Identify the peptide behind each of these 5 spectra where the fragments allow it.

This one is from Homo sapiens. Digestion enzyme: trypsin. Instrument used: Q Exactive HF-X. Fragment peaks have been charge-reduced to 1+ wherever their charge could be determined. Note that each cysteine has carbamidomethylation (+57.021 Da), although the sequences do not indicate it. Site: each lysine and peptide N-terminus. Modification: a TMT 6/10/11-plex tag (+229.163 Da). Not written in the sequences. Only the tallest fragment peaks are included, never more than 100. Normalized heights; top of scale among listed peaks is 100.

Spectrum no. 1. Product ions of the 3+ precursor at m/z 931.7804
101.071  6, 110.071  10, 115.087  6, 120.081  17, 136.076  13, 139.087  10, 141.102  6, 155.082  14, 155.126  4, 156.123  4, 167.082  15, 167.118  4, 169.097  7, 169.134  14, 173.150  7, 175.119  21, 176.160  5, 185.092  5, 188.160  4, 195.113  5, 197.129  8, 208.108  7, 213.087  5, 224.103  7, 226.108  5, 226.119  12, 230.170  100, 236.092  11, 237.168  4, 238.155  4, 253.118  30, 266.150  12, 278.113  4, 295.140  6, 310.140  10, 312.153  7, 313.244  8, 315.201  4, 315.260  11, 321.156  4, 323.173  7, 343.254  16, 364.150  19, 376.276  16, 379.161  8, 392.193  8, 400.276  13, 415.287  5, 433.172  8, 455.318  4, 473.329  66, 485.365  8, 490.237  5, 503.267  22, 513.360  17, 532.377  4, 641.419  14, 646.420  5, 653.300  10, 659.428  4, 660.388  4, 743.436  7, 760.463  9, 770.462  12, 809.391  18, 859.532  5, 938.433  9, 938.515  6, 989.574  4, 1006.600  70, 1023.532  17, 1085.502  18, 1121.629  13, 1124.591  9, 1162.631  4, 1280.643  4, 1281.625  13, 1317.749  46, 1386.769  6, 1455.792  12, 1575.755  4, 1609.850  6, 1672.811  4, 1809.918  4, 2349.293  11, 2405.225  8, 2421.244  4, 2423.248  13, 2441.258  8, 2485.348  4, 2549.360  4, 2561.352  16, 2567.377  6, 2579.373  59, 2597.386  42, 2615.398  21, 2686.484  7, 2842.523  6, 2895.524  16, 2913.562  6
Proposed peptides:
  LGLQEGS[Phospho]NNSS[Phospho]PVDFVNNKR: fairly confident, 90%
  LGLQEGSNNS[Phospho]S[Phospho]PVDFVNNKR: doubtful, 5%
These differ only in where the modification sits.
Molecular formula: C107[13C]8H189N31[15N]2O43P2
Monoisotopic mass: 2792.3301 Da
Organism: Homo sapiens
Residues whose order the peaks leave open: G6-S11, P12-V13
Labelled peaks (best match):
- 230.170: intact tag
- 1006.600: y6
- 1317.749: y9
- 175.119: y1
- 120.081: immonium F
- 513.360: b3
- 343.254: b1
- 641.419: b4
- 1121.629: y7
- 400.276: b2
- 770.462: b5
- 315.260: a1
- 1124.591: b9-H3PO4
- 760.463: y4
- 485.365: a3
- 312.153: PVD internal
- 743.436: y4-NH3
- 1386.769: y10-H3PO4
- 101.071: immonium Q
- 859.532: y5
- 646.420: y3
- 315.201: y3-NH3++
- 989.574: y6-NH3
- 532.377: y2

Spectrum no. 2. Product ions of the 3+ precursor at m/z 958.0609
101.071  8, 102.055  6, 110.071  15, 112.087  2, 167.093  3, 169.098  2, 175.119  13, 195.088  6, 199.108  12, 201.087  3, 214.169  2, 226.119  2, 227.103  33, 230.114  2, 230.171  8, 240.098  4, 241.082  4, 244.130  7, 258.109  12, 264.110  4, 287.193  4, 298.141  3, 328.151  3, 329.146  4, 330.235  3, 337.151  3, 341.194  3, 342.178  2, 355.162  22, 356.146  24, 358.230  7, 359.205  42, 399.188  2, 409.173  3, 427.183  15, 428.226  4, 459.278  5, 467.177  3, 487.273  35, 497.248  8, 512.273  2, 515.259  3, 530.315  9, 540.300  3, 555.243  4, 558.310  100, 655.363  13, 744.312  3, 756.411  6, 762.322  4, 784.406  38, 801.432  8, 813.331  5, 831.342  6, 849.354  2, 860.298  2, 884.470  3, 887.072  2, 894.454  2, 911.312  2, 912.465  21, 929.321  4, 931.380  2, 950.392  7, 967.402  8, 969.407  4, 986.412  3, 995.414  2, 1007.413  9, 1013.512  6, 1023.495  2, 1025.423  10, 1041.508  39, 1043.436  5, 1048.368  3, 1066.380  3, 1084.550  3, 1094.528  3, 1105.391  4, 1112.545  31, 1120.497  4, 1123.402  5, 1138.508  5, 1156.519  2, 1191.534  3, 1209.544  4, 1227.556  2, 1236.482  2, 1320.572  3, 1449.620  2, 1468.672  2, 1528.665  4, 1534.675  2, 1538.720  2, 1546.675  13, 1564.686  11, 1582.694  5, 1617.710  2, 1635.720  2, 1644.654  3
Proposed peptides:
  GAEAPEQEAPEEALGHS[Phospho]SCSS[Phospho]PSR: fairly confident, 95%
Molecular formula: C107[13C]4H177N32[15N]O50P2S
Monoisotopic mass: 2871.1623 Da
Organism: Homo sapiens
Residues whose order the peaks leave open: P10-A13, L14-S17, S18-S21, P22-S23
Labelled peaks:
- 558.310: b4
- 359.205: y3
- 1041.508: b8
- 784.406: b6
- 487.273: b3
- 227.103: PE internal
- 1112.545: b9
- 356.146: PEE internal
- 355.162: PEQ internal
- 912.465: b7
- 427.183: EAPE internal
- 110.071: immonium H
- 655.363: b5
- 175.119: y1
- 258.109: EQ internal
- 199.108: PE-CO internal
- 530.315: a4
- 101.071: immonium Q
- 230.171: intact tag
- 358.230: b2
- 102.055: immonium E
- 195.088: GH internal
- 1013.512: a8
- 756.411: a6
- 1123.402: y10-H3PO4
- 459.278: a3
- 428.226: y4-H3PO4
- 762.322: y7-H3PO4
- 329.146: QEA internal
- 555.243: PEQEA internal
- 287.193: b1
- 929.321: y8-H3PO4
- 240.098: EQ-H2O internal
- 341.194: y3-H2O
- 298.141: EAP internal
- 1084.550: a9
- 330.235: a2
- 1094.528: b9-H2O
- 515.259: y5-H3PO4
- 167.093: GH-CO internal
- 884.470: a7
- 1066.380: y9-H3PO4
- 337.151: PEQ-H2O internal
- 201.087: AE internal
- 540.300: b4-H2O
- 1023.495: b8-H2O
- 860.298: y7
- 169.098: AP internal
- 1538.720: b13
- 342.178: y3-NH3
- 230.114: EQ-CO internal
- 1236.482: y11-H3PO4
- 112.087: immonium R-NH3
- 894.454: b7-H2O

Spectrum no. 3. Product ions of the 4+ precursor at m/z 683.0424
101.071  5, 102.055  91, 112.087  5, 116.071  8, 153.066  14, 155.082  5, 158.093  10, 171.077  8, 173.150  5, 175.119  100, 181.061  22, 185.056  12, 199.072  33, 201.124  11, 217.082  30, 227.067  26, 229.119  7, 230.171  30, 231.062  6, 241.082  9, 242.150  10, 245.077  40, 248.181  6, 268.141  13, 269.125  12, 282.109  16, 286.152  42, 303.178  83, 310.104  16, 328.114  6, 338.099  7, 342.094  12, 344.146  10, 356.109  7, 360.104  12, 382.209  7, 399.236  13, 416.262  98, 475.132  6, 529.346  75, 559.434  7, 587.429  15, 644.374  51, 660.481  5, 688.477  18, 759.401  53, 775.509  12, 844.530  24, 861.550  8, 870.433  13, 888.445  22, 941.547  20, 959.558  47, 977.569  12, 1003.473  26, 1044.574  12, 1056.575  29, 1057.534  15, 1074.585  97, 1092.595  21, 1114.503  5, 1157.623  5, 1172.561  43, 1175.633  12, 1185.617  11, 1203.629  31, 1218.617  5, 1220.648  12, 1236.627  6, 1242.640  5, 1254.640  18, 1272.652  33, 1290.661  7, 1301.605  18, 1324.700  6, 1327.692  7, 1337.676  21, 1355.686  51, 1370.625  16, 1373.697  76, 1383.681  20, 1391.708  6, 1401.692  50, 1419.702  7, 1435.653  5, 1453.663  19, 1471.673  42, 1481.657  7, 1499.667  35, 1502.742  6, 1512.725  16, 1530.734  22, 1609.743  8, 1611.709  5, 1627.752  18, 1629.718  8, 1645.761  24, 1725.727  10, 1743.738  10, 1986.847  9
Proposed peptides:
  KTSS[Phospho]DDES[Phospho]EEDEDDLLQR: leaning, 80%
  KTS[Phospho]SDDES[Phospho]EEDEDDLLQR: doubtful, 15%
These differ only in where the modification sits.
Organism: Homo sapiens
Labelled peaks (best match):
- 175.119: y1
- 416.262: y3
- 1074.585: b6-H3PO4
- 102.055: immonium E
- 303.178: y2
- 529.346: y4
- 759.401: y6
- 644.374: y5
- 959.558: b5-H3PO4
- 1172.561: b6
- 286.152: y2-NH3
- 245.077: DE internal
- 1499.667: b9-H3PO4
- 1203.629: b7-H3PO4
- 217.082: DE-CO internal
- 230.171: intact tag
- 227.067: DE-H2O internal
- 1003.473: y8
- 844.530: b4-H3PO4
- 888.445: y7
- 1301.605: b7
- 688.477: b2
- 1370.625: b8-H3PO4
- 587.429: b1
- 1057.534: b5
- 399.236: y3-NH3
- 870.433: y7-H2O
- 360.104: DDE internal
- 775.509: b3
- 342.094: DDE-H2O internal
- 201.124: DL-CO internal
- 242.150: LQ internal
- 1743.738: b11-H3PO4
- 158.093: y1-NH3
- 344.146: DDL internal
- 559.434: a1
- 229.119: DL internal
- 231.062: DD internal
- 475.132: DEDD internal
- 1114.503: y9-H2O
- 660.481: a2
- 101.071: immonium Q
- 112.087: immonium R-NH3

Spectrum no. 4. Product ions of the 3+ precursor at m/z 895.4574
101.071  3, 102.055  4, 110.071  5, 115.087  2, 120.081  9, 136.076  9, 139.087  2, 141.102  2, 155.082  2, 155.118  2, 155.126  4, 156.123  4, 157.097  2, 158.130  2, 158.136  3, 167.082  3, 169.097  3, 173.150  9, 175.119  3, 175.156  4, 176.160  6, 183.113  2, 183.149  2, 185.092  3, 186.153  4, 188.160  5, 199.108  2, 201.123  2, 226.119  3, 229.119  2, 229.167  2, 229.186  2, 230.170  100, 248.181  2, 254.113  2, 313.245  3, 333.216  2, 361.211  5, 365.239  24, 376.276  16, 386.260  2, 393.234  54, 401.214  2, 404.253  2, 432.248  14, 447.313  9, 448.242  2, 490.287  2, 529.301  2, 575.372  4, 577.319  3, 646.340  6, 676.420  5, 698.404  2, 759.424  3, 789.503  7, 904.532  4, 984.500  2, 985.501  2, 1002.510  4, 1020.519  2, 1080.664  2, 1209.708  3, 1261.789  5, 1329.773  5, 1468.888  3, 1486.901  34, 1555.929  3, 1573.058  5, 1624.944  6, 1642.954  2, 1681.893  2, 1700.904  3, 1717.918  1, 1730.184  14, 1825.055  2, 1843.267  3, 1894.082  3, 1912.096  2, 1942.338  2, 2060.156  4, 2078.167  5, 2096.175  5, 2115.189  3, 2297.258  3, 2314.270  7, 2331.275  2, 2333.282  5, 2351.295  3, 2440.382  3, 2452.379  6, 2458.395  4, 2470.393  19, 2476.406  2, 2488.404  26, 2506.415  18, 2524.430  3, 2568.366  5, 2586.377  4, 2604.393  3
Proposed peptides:
  YPSS[Phospho]ISSS[Phospho]PQKDLTQAK: leaning, 70%
  YPSSIS[Phospho]SS[Phospho]PQKDLTQAK: doubtful, 15%
  YPSS[Phospho]ISS[Phospho]SPQKDLTQAK: doubtful, 5%
These differ only in where the modification sits.
Organism: Homo sapiens
Labelled peaks (best match):
- 230.170: intact tag
- 393.234: b1
- 1486.901: y9
- 365.239: a1
- 376.276: y1
- 136.076: immonium Y
- 447.313: y2
- 789.503: y5
- 646.340: b4-H3PO4
- 676.420: y4
- 1261.789: y7
- 575.372: y3
- 904.532: y6
- 1555.929: y10-H3PO4
- 759.424: b5-H3PO4
- 1468.888: y9-H2O
- 101.071: immonium Q
- 577.319: b3
- 490.287: b2
- 698.404: PQKD internal
- 1642.954: y11-H3PO4

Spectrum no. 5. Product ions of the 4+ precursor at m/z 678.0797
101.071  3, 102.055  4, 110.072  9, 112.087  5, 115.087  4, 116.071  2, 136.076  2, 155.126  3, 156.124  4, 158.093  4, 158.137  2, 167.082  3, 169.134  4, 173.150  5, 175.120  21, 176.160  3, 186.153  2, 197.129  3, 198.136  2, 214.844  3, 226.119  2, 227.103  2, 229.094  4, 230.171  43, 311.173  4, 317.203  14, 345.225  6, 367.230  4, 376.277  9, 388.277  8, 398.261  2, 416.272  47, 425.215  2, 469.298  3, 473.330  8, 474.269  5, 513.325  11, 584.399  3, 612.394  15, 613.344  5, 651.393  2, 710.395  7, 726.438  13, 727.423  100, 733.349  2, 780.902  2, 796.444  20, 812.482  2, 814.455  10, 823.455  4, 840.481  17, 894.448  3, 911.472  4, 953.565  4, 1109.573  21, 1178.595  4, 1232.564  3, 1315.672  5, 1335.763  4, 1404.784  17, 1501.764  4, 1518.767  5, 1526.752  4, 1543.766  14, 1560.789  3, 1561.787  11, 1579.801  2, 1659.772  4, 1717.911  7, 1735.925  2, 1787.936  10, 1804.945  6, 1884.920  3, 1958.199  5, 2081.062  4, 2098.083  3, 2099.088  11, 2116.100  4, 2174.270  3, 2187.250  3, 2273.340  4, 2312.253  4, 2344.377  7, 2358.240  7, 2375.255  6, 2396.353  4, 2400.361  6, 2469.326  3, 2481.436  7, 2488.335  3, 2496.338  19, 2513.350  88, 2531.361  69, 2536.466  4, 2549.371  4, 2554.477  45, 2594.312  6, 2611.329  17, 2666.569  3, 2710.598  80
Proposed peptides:
  SVPVNNLPERS[Phospho]PTDS[Phospho]PREGLR: confident, 98%
Molecular formula: C105[13C]4H184N33[15N]O42P2
Monoisotopic mass: 2708.2887 Da
Organism: Homo sapiens
Residues whose order the peaks leave open: P8-R10, S11-S15, P16-R17, G19-L20
Labelled peaks:
- 727.423: y6
- 416.272: b2
- 230.171: intact tag
- 1109.573: y10-H3PO4
- 175.120: y1
- 796.444: y7-H3PO4
- 840.481: b6
- 1404.784: b11-H3PO4
- 612.394: b4
- 317.203: b1
- 726.438: b5
- 513.325: b3
- 388.277: a2
- 710.395: y6-NH3
- 1717.911: b14-H3PO4
- 345.225: y3
- 474.269: y4
- 613.344: y5-NH3
- 112.087: immonium R-NH3
- 953.565: b7
- 1335.763: b10
- 102.055: immonium E
- 911.472: y8-H3PO4
- 158.093: y1-NH3
- 823.455: b6-NH3
- 311.173: PVN internal
- 1884.920: b15-H3PO4
- 584.399: a4
- 398.261: b2-H2O
- 812.482: a6
- 425.215: PVNN internal